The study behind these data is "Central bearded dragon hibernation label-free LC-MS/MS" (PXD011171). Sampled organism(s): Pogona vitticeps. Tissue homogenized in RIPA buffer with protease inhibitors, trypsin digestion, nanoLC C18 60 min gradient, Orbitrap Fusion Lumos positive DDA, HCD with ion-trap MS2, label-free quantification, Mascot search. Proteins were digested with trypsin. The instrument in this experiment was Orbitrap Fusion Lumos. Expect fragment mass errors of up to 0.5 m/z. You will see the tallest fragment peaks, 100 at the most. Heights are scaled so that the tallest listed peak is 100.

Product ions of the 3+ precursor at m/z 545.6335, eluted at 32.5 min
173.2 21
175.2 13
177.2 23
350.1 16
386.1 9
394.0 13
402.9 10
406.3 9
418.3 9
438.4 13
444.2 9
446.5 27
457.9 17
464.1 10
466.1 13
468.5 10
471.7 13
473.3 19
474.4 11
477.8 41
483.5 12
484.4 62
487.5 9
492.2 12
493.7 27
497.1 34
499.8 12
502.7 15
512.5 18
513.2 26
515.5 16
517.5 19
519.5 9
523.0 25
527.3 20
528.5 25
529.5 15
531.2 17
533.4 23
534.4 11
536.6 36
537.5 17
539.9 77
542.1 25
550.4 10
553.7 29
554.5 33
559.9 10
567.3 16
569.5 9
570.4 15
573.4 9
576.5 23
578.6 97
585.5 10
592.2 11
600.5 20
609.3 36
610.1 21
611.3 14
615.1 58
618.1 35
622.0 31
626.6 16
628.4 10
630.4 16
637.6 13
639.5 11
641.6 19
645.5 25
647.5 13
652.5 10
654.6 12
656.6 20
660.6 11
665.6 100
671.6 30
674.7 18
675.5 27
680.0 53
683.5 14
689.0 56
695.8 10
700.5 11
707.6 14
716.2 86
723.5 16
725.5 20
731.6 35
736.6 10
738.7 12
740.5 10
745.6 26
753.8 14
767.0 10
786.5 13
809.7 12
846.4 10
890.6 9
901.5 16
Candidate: GFTGDKKDSSKPLVR
Reliability: confident, 99%
Next best: nothing close
Modifications: none
Formula: C71H119N21O23
Calculated mass: 1633.8788 Da
Precursor mass error: -0.1 ppm
Share of listed intensity explained: 21%
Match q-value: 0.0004
Precursor neutral mass: 1633.879 Da
Stretches of unproven order: G1-F2, G4-K6, S9-K11, P12-V14
Fragment ions: 665.6: y12²⁺ | 716.2: y13²⁺ | 539.9: precursor-H2O³⁺ | 484.4: y4 | 477.8: y13³⁺ | 576.5: b11²⁺ | 515.5: y9²⁺ | 901.5: y8 | 786.5: y7 | 175.2: y1 | 394.0: y7²⁺